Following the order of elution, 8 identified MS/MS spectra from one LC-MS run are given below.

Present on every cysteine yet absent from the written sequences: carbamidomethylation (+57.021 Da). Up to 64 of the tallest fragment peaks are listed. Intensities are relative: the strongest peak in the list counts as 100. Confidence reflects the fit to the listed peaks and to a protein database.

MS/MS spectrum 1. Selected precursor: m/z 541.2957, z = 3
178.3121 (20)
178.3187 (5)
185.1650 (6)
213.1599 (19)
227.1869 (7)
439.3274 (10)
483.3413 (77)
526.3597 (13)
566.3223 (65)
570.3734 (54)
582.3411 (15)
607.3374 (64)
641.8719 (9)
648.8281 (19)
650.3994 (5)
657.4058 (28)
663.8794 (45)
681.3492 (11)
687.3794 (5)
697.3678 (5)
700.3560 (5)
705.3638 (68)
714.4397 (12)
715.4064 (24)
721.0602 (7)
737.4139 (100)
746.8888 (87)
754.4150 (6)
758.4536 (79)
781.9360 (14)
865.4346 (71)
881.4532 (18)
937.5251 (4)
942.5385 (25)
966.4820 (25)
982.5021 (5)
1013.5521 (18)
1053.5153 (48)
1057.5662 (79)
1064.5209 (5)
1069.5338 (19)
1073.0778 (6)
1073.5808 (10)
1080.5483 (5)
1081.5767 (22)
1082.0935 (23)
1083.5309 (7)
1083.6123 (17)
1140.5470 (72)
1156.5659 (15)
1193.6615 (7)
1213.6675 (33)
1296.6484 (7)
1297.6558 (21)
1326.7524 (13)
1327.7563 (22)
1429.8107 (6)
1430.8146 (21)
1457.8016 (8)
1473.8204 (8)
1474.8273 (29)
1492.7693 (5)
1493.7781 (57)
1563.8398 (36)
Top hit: LVPRSSTSPDRIFF
Estimated confidence: confident
Precursor mass error: +1.8 ppm | Backbone bonds with an ion: 12 of 13
Fragment annotation:
y4: 582.3411
y5: 697.3678
y7: 881.4532
y8: 982.5021
y9: 1069.5338
y10: 1156.5659
y12++: 705.3638
z4: 566.3223
z5: 681.3492
z7: 865.4346
z8: 966.4820
z9: 1053.5153
z10: 1140.5470
z11: 1296.6484
z11++: 648.8281
z13: 1492.7693
z13++: 746.8888
b2: 213.1599
c4: 483.3413
c5: 570.3734
c6: 657.4058
c7: 758.4536
c9: 942.5385
c10: 1057.5662
c11: 1213.6675
c11++: 607.3374
c12: 1326.7524
c12++: 663.8794
c13: 1473.8204
c13++: 737.4139
z11+H: 1297.6558
z13+H: 1493.7781
a2: 185.1650
c12 13C: 1327.7563

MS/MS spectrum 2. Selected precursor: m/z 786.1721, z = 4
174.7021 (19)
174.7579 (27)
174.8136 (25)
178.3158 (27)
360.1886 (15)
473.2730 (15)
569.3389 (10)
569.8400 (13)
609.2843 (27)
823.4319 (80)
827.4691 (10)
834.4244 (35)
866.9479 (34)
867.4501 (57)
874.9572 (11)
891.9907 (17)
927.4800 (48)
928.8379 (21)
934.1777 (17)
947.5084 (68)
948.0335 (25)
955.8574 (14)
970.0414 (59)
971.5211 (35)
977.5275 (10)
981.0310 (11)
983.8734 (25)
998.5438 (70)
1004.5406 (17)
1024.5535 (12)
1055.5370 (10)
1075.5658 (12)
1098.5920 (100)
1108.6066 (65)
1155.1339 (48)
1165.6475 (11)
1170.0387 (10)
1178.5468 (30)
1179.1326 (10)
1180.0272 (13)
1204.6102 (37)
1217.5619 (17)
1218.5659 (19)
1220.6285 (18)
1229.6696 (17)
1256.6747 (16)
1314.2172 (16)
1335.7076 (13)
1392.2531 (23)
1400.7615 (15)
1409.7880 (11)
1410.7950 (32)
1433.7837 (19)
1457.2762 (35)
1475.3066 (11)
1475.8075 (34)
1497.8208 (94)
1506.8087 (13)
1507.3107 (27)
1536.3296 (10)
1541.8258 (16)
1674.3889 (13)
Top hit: NVEIDPEIQKVKSREREQIKSLNNQF
Estimated confidence: confident
Precursor mass error: +0.5 ppm | Backbone bonds with an ion: 17 of 25
Fragment annotation:
y10: 1220.6285
y14++: 874.9572
z7: 834.4244
z8: 947.5084
z9: 1075.5658
z10: 1204.6102
z13++: 823.4319
z14++: 866.9479
z18++: 1108.6066
z20++: 1229.6696
z22++: 1335.7076
z23++: 1392.2531
z24+++: 971.5211
z25+++: 1004.5406
c3: 360.1886
c4: 473.2730
c8: 927.4800
c9: 1055.5370
c12: 1410.7950
c13: 1497.8208
c14++: 827.4691
c15++: 891.9907
c16++: 970.0414
c18++: 1098.5920
c19++: 1155.1339
c24+++: 955.8574
c25+++: 998.5438
c12-H: 1409.7880
z14++ 13C: 867.4501

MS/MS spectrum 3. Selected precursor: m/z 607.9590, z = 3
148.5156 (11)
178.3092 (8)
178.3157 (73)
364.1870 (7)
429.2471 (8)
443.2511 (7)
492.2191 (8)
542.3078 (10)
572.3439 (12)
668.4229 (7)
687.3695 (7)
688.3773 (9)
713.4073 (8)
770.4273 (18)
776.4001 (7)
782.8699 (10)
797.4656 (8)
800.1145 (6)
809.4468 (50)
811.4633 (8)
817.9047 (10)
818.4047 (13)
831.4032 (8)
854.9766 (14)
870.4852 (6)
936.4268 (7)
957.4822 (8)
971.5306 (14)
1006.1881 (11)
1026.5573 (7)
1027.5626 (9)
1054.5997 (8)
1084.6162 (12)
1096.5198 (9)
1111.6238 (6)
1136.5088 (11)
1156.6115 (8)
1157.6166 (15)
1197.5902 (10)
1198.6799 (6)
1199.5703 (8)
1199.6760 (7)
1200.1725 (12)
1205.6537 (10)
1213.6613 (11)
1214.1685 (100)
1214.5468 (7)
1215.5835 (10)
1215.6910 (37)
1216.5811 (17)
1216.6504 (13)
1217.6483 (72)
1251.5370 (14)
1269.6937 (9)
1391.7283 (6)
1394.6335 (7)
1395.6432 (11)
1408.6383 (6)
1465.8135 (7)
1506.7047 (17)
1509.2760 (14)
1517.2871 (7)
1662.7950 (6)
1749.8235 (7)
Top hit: GSLPGLSM(+15.99)CAEDRVKW
Estimated confidence: fairly confident
Precursor mass error: +0.1 ppm | Backbone bonds with an ion: 9 of 15
Fragment annotation:
y13++: 782.8699
z4: 572.3439
z5: 687.3695
z11: 1394.6335
z14++: 831.4032
c5: 429.2471
c8: 776.4001
c9: 936.4268
c11: 1136.5088
c12: 1251.5370
c14: 1506.7047
c15++: 817.9047
z5+H: 688.3773
z11+H: 1395.6432
z14+H: 1662.7950
z15+H: 1749.8235
c15++ 13C: 818.4047

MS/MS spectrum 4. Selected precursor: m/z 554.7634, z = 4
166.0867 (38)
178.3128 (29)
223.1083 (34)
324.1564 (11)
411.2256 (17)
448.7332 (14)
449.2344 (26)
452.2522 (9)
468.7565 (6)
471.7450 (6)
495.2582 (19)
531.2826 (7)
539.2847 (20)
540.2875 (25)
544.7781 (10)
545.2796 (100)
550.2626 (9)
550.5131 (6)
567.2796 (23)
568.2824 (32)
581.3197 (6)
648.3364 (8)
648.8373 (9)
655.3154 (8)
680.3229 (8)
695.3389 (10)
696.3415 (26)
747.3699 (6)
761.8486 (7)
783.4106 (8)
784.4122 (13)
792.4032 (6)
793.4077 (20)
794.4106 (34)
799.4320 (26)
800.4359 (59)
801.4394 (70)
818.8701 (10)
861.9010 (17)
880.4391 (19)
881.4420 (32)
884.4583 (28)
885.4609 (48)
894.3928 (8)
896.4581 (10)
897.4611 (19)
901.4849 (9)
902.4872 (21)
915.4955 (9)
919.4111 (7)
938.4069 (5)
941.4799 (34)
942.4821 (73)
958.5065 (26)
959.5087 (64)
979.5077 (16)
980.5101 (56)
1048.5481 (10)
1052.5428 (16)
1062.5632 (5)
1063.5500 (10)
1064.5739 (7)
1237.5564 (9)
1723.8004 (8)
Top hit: EGYKEPCGGLEDAVNEAKHL
Estimated confidence: fairly confident
Precursor mass error: +1.3 ppm | Backbone bonds with an ion: 6 of 19
Fragment annotation:
y12++: 648.3364
y19+++: 696.3415
z5: 581.3197
z16++: 861.9010
c4: 495.2582
c8: 938.4069
c11: 1237.5564
c14++: 761.8486
c15++: 818.8701
z16+H: 1723.8004
prec-H2O++++: 550.2626
prec-NH3++++: 550.5131
y12++ 13C: 648.8373

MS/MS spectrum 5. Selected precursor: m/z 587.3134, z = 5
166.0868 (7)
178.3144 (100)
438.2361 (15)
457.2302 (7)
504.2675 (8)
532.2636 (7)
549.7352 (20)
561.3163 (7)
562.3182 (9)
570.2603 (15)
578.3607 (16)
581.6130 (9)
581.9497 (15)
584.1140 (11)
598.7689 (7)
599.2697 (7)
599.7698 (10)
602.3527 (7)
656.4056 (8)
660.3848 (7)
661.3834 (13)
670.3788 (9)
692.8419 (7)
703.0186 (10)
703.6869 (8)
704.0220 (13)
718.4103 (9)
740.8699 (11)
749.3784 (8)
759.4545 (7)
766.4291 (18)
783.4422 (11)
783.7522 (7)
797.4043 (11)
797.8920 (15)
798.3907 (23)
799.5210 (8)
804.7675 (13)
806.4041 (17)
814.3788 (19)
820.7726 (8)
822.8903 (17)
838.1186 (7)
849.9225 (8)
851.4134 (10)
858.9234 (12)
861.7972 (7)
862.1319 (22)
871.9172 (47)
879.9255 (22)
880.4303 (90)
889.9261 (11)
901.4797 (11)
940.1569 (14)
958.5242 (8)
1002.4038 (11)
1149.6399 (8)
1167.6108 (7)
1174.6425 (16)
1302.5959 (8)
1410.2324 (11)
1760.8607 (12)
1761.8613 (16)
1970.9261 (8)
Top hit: VDEIKKISPKGVDIVMDPLGGSDTAKGY
Estimated confidence: fairly confident
Precursor mass error: +1.5 ppm | Backbone bonds with an ion: 8 of 27
Fragment annotation:
y4: 438.2361
y21+++: 703.0186
z18++: 889.9261
z24+++: 820.7726
z26+++: 901.4797
b4: 457.2302
c5: 602.3527
c10++: 578.3607
c12++: 656.4056
c24+++: 838.1186
c25+++: 861.7972
c25+++ 13C: 862.1319

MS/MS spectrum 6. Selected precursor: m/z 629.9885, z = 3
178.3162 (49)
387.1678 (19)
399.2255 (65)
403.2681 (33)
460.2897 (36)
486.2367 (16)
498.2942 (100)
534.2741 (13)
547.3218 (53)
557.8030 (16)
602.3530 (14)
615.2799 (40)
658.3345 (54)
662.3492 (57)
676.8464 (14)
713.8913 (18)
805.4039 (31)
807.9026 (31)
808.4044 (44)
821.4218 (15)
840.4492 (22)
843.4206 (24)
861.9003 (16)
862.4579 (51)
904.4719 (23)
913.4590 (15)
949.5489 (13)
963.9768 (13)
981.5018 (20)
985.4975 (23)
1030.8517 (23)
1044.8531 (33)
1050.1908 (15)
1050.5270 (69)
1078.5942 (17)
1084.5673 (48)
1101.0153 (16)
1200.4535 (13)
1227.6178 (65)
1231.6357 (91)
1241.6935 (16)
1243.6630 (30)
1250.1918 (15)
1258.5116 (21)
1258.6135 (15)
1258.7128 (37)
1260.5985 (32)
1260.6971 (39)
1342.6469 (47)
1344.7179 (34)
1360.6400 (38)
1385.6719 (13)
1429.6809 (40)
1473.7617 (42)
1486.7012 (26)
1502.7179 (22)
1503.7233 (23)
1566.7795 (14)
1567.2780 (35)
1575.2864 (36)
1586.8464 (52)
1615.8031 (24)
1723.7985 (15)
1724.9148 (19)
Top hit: SVAKGSDEPPVFLEIHY
Estimated confidence: confident
Precursor mass error: +1.2 ppm | Backbone bonds with an ion: 14 of 16
Fragment annotation:
y6: 821.4218
y9++: 557.8030
y13: 1502.7179
z5: 658.3345
z6: 805.4039
z7: 904.4719
z10: 1227.6178
z11: 1342.6469
z12: 1429.6809
z13: 1486.7012
z14++: 807.9026
z15++: 843.4206
b11++: 534.2741
c4: 403.2681
c5: 460.2897
c6: 547.3218
c7: 662.3492
c10: 985.4975
c11: 1084.5673
c12: 1231.6357
c13: 1344.7179
c14: 1473.7617
c15: 1586.8464
c16++: 862.4579
z14+H: 1615.8031
z14++ 13C: 808.4044
y13 13C: 1503.7233

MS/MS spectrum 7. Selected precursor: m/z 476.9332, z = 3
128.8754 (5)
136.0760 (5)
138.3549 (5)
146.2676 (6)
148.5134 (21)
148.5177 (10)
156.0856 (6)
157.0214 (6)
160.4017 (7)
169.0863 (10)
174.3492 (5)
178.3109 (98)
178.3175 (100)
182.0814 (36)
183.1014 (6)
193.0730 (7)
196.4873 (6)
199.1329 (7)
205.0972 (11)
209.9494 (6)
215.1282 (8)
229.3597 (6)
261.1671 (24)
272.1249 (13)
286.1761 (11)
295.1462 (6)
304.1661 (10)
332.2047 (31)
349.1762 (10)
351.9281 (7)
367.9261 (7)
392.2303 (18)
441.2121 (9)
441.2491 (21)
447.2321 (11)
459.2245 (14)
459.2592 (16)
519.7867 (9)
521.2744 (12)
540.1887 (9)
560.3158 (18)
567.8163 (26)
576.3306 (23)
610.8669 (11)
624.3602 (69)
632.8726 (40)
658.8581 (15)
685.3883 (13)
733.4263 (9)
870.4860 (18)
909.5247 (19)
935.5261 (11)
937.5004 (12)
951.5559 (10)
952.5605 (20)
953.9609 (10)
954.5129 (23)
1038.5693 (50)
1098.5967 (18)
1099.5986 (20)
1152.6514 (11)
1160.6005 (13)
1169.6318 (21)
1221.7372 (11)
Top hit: SRADIHLVELLY
Estimated confidence: confident
Precursor mass error: +0.4 ppm | Backbone bonds with an ion: 9 of 11
Fragment annotation:
y1: 182.0814
z3: 392.2303
z4: 521.2744
z6: 733.4263
z7: 870.4860
z9: 1098.5967
z10: 1169.6318
b10++: 567.8163
b11++: 624.3602
c2: 261.1671
c3: 332.2047
c4: 447.2321
c5: 560.3158
c8: 909.5247
c9: 1038.5693
c9++: 519.7867
c10++: 576.3306
c11++: 632.8726
z9+H: 1099.5986
imm Y: 136.0760

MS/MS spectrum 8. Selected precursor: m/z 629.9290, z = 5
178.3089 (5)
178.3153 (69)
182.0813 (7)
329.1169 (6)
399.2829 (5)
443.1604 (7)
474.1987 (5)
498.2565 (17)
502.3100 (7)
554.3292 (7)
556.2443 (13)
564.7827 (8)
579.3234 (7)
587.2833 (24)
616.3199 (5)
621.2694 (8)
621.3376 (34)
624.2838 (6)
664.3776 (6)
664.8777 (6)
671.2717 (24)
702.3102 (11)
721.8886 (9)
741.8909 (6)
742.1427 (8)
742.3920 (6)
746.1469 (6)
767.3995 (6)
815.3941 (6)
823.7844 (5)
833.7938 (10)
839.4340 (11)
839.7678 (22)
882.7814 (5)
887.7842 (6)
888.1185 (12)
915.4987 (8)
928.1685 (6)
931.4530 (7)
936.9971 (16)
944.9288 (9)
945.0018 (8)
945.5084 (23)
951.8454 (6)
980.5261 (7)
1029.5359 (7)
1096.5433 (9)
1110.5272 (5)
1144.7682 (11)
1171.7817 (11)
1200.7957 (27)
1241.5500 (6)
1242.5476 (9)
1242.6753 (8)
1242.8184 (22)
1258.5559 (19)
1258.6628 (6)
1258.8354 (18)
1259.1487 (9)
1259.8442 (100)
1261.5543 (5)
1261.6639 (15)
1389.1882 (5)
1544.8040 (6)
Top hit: RAKEELERQAVDQIKSQEQLAAELAEY
Estimated confidence: fairly confident
Precursor mass error: +1.1 ppm | Backbone bonds with an ion: 7 of 26
Fragment annotation:
y1: 182.0813
y5: 624.2838
y23+++: 887.7842
z22+++: 839.4340
b22++: 1261.6639
c4: 502.3100
c9++: 579.3234
c11++: 664.3776
c12++: 721.8886
c11++ 13C: 664.8777
z22+++ 13C: 839.7678
y23+++ 13C: 888.1185

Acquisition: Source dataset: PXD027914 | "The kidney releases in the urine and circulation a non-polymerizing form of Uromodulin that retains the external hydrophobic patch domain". The sample under study is from Homo sapiens. Conditions of this sample: method: Orbitrap Fusion Lumos, chymotrypsin digest, EThcD. Digestion enzyme: chymotrypsin. The fragments were produced by EThcD.